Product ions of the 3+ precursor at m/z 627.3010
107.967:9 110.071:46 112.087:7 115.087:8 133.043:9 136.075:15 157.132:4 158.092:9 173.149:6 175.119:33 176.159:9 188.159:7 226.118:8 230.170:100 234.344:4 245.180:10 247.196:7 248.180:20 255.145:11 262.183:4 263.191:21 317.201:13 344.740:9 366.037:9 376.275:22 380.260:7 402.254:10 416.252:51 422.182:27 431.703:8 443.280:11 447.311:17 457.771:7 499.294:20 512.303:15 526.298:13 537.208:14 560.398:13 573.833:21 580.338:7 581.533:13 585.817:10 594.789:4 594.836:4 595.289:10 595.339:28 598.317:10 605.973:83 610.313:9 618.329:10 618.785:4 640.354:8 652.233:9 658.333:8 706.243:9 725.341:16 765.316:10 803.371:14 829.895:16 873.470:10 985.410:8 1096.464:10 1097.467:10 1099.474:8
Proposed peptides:
  (tmt)-K(tmt)EDM(ox)HLDDC(cam)SR, very strong, 99%
Modified residues: a TMT 6/10/11-plex tag on the N-terminus, a TMT 6/10/11-plex tag on K1, oxidation on M4 and carbamidomethylation on C9 | Formula: C70[13C]8H128N20[15N]2O27S2 | Bond coverage: 6 of 10 | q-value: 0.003
Marked peaks: {"y1": 175.119, "y3": 422.182, "y4": 537.208, "y5": 652.233, "y6": 765.316, "b3^2": 416.252, "y1-NH3": 158.092, "y8-CH4SO": 985.410, "parent-CH4SO^3": 605.973, "imm H": 110.071, "imm R-NH3": 112.087, "imm C(cam)": 133.043, "cleaved tag": 230.170}

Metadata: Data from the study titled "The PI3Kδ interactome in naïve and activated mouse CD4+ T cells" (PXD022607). The sample originates from Mus musculus. Recorded for this sample: material: CD4+ T cell blasts; extract: streptavidin affinity purification; mixed: p110δ-AviTag vs control pull-down, unstimulated vs TCR-stimulated. Digestion enzyme: trypsin. The mass spectrometer used was Q Exactive Plus, with HCD as the fragmentation method.